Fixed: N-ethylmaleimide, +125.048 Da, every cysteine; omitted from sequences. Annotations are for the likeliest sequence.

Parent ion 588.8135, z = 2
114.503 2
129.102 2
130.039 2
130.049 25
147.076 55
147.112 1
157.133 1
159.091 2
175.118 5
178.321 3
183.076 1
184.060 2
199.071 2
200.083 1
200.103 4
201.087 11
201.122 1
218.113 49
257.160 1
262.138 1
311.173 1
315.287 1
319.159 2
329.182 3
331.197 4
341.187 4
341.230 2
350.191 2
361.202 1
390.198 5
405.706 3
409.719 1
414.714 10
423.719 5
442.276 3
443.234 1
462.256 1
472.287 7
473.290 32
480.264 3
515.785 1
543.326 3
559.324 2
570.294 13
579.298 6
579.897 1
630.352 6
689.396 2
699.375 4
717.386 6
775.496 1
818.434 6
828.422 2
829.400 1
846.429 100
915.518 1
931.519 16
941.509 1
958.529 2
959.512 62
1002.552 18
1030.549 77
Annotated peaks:
ion	m/z
y(1) +Q	147.076
y(2) +A	218.113
y(3) +I	331.197
b(3) +RAI	341.230
b(4) +T	442.276
b(5) +T	543.326
b(6) +S	630.352
b(7) +S	717.386
b(8) +E	846.429
b(8)++	423.719
b(9) +I	959.512
b(9)++	480.264
b(10) +A	1030.549
y(1)-NH3	130.049
y(2)-H2O	200.103
y(2)-NH3	201.087
b(7)-H2O	699.375
b(7)-H2O++	350.191
b(8)-H2O	828.422
b(8)-NH3	829.400
b(8)-H2O++	414.714
b(9)-H2O	941.509
a(7)	689.396
a(8)	818.434
a(9)	931.519
a(10)	1002.552
Candidate peptides:
#1 RAITTSSEIAQ: 99%
Chemical formula: C48H85N15O19; Monoisotopic mass: 1175.6146 Da; Mass error: -1.8 ppm; Cleavages seen: 8 of 10; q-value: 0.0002; Cleavage: one end was not made by the enzyme; Residues whose order the peaks leave open: R1-I3

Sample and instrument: Organisms in this study: Yarrowia lipolytica and Rhodotorula toruloides. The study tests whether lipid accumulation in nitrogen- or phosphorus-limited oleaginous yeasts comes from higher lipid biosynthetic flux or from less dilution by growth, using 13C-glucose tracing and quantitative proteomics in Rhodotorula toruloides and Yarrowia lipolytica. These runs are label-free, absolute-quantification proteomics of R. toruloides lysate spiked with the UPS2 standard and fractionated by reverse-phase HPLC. Recorded for this sample: strain: IFO0880; material: cells; method: label-free data-dependent acquisition, Orbitrap Fusion Lumos. The digestion used trypsin. MS/MS fragmentation: HCD.